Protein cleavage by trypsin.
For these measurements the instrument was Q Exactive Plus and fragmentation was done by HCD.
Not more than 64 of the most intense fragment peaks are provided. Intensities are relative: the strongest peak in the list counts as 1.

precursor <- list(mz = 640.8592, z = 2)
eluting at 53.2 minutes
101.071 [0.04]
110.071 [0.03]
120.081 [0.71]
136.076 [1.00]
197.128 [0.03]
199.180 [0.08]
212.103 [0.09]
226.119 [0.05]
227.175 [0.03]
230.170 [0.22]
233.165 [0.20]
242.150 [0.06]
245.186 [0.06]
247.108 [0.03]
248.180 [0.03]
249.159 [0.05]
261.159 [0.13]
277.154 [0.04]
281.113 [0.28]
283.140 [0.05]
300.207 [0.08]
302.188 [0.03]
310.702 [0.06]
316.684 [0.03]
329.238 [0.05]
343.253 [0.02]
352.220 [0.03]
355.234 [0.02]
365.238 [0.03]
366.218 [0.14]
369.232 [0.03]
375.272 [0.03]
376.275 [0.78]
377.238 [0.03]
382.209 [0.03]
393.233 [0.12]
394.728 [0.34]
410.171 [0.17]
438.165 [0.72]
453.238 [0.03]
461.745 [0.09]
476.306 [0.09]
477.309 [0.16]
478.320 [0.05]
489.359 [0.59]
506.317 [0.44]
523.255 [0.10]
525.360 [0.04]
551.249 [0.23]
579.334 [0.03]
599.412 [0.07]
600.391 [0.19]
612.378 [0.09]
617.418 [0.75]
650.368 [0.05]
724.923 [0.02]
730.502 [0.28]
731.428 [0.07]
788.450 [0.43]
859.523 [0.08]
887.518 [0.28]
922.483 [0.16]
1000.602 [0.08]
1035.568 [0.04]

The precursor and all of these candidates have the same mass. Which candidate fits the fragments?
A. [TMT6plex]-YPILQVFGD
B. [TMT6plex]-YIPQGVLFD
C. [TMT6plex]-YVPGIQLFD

Candidate B. Looking at matched b and y ions, we get 1 for A, 7 for B and 4 for C.

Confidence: 99%
Assigned peaks:
- immonium Y, 136.076
- immonium F, 120.081
- b2, 506.317
- b5, 788.450
- y2, 281.113
- b6, 887.518
- tag ion, 230.170
- b1, 393.233
- a6, 859.523
- b7, 1000.602
- b4, 731.428
- internal PQG, 283.140
- a2, 478.320
- immonium Q, 101.071
- a1, 365.238
- internal PQGV, 382.209